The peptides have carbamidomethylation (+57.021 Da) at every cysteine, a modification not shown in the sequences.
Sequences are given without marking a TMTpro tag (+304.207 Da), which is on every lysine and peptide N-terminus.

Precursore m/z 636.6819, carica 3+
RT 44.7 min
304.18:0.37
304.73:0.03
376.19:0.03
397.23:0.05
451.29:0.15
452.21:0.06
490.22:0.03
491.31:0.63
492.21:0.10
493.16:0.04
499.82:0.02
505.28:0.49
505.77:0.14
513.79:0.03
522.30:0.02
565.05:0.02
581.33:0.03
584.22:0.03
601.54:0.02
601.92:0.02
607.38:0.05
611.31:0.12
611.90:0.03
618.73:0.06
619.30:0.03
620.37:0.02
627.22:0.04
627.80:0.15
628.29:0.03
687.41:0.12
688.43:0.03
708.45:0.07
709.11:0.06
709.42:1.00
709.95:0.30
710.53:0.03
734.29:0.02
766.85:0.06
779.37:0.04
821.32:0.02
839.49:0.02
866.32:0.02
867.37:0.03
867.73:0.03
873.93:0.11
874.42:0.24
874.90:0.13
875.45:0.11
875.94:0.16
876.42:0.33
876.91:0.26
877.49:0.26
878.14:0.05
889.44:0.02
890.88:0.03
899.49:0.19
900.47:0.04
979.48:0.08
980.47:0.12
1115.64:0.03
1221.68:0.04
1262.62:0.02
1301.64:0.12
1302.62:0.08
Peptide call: ADPVPDSEADKR
Posterior probability: 0.99
Could also be: none found
Chemical formula: C69[13C]14H136N18[15N]4O28 | Error: -0.4 ppm | Matched intensity: 50% | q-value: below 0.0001 | From protein: Putative secreted tripeptidylaminopeptidase (KY5_0355c, A0A291Q1H4) | Taxon: Streptomyces formicae | Residues whose order the peaks leave open: P3-V4, P5-D6, S7-E8, A9-D10
Ion assignments: 304.18 -> y(2)^2+ | 376.19 -> b(1) | 491.31 -> b(2) | 492.21 -> b(2) isotope | 505.28 -> y(6)^2+ | 607.38 -> y(2) | 611.31 -> y(8)^2+ | 687.41 -> b(4) | 688.43 -> b(4) isotope | 709.42 -> y(10)^2+ | 766.85 -> y(11)^2+ | 867.73 -> b(11)^2+ | 899.49 -> b(6) | 900.47 -> b(6) isotope | 1115.64 -> b(8) | 1221.68 -> y(8) | 1301.64 -> b(10) | 1302.62 -> b(10) isotope

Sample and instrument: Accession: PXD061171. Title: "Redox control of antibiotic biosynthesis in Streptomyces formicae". The sample was taken from Streptomyces formicae. Sample details: material: whole-cell biomass; medium: SFM agar; time: 5 days growth. Proteins were digested with trypsin. Fragment spectra were generated by CID and measured on Orbitrap Eclipse. MS2 resolution: low (0.5 m/z tolerance).